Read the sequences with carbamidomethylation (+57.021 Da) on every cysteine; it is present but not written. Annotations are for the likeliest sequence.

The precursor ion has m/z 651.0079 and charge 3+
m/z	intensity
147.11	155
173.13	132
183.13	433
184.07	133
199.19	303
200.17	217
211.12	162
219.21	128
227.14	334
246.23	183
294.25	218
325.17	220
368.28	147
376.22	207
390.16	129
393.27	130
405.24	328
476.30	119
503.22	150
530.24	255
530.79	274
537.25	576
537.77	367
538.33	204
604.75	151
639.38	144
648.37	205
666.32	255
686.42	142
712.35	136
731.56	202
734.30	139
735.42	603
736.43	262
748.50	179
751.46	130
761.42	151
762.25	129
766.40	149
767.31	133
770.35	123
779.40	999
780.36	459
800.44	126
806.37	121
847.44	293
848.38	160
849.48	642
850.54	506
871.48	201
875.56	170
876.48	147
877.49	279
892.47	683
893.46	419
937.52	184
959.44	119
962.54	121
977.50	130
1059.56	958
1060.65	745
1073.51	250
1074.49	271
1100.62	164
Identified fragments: 147.11 y1 +K, 294.25 y2 +F, 537.25 y5 +AGD, 735.42 y7 +PT, 368.28 y7++, 849.48 y8 +N, 962.54 y9 +I, 1059.56 y10 +P, 530.24 y10++, 227.14 b5++, 666.32 b7 +VN, 779.40 b8 +I, 390.16 b8++, 892.47 b9 +I, 211.12 b3-H2O, 761.42 b8-H2O, 648.37 b13-H2O++ or b7-H2O, 736.43 y7 isotope, 780.36 b8 isotope, 893.46 b9 isotope, 1060.65 y10 isotope
Assignment: GNGSHVNIIPINPTAGDFK (0.99)
Mods: none
Chemical formula: C86H135N25O27
Theoretical neutral mass: 1949.9959 Da
Matched intensity: 50%
Bonds covered: 10 of 18
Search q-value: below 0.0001
Protein: Ribosomal RNA large subunit methyltransferase N (rlmN, A9A3L9)
Protein positions: 289-307
Species: Nitrosopumilus maritimus
Precursor neutral mass: 1950.002 Da
Stretches of unproven order: G1-H5, V6-N7, P13-T14, A15-D17

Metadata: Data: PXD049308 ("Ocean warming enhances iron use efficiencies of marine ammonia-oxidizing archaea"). Sample from Nitrosopumilus maritimus SCM1. The sample: strain: SCM1; material: whole cells; medium: trace metal clean medium with 1 mM ammonia. The sample was digested using trypsin. Run on Orbitrap Fusion. MS2 resolution: low (0.5 m/z tolerance).